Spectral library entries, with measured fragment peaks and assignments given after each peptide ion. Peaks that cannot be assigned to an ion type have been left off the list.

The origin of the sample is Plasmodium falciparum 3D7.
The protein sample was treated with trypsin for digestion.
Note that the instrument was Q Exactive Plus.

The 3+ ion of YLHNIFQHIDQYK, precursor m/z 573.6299
<pre>
101.072 0.128 "imm(Q)"
110.072 0.724 "imm(H)"
120.081 1.000 "imm(F)"
129.103 0.236 "y1-H2O"
130.087 0.187 "y1-NH3"
136.076 0.837 "imm(Y)"
147.113 0.238 "y1"
200.140 0.154 "internal-NI-CO"
228.135 0.117 "internal-NI"
249.160 0.243 "a2"
252.110 0.121 "internal-HN"
310.176 0.091 "y2"
402.207 0.102 "y6++"
414.214 0.108 "b3"
481.578 0.321 "y11+++"
553.264 0.158 "y4"
653.334 0.106 "y10++"
666.348 0.128 "y5"
721.863 0.169 "y11++"
803.408 0.188 "y6"
</pre>
How sure: 99%

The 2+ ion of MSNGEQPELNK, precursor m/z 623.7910
<pre>
104.053 0.503 "imm(M)"
129.103 0.196 "y1-H2O"
130.087 0.073 "y1-NH3"
144.077 0.044 "internal-NG-CO"
147.113 0.133 "y1"
172.073 0.063 "internal-NG"
187.072 0.041 "internal-GE"
191.085 0.298 "a2"
202.083 0.069 "internal-SN"
219.080 0.177 "b2"
226.119 0.086 "internal-QP"
227.103 0.103 "internal-PE"
244.130 0.064 "y2-NH3"
261.156 0.253 "y2"
301.115 0.090 "internal-NGE"
340.187 0.090 "internal-PEL"
374.241 0.182 "y3"
390.144 0.045 "b4"
454.231 0.076 "internal-PELN"
503.285 0.043 "y4"
519.188 0.048 "b5"
582.329 0.052 "y5-H2O"
583.313 0.067 "y5-NH3"
600.336 1.000 "y5"
710.385 0.109 "y6-H2O"
711.370 0.250 "y6-NH3"
728.396 0.103 "y6"
857.440 0.082 "y7"
914.460 0.292 "y8"
1011.478 0.056 "y9-NH3"
1028.503 0.224 "y9"
1098.515 0.082 "y10-NH3"
1115.538 0.216 "y10"
</pre>
How sure: 99%

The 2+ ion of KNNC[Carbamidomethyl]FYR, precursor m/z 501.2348
<pre>
101.108 0.057 "a1"
120.081 0.047 "imm(F)"
136.076 0.175 "imm(Y)"
158.093 0.051 "y1-NH3"
175.120 0.228 "y1"
226.119 0.118 "b2-NH3"
243.146 0.043 "b2"
321.156 0.039 "y2-NH3"
338.182 0.097 "y2"
340.162 0.049 "b3-NH3"
485.250 0.104 "y3"
492.236 0.087 "p-H2O++"
492.724 0.358 "p-NH3++"
628.259 0.032 "y4-NH3"
645.281 0.177 "y4"
742.298 0.071 "y5-NH3"
759.326 0.469 "y5"
856.344 0.126 "y6-NH3"
873.369 1.000 "y6"
</pre>
How sure: 99%

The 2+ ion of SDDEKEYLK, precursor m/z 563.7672
<pre>
129.103 1.000 "y1-H2O"
130.087 0.587 "y1-NH3"
136.076 0.129 "imm(Y)"
147.113 0.974 "y1"
175.072 0.250 "a2"
203.066 0.342 "b2"
260.198 0.167 "y2"
318.094 0.246 "b3"
396.219 0.128 "y6-H2O++"
423.260 0.149 "y3"
462.739 0.317 "y7++"
520.253 0.224 "y8++"
534.294 0.114 "y4-H2O"
552.305 0.202 "y4"
680.400 0.234 "y5"
704.275 0.155 "b6"
809.445 0.161 "y6"
867.332 0.184 "b7"
924.475 0.279 "y7"
980.430 0.154 "b8"
</pre>
How sure: 99%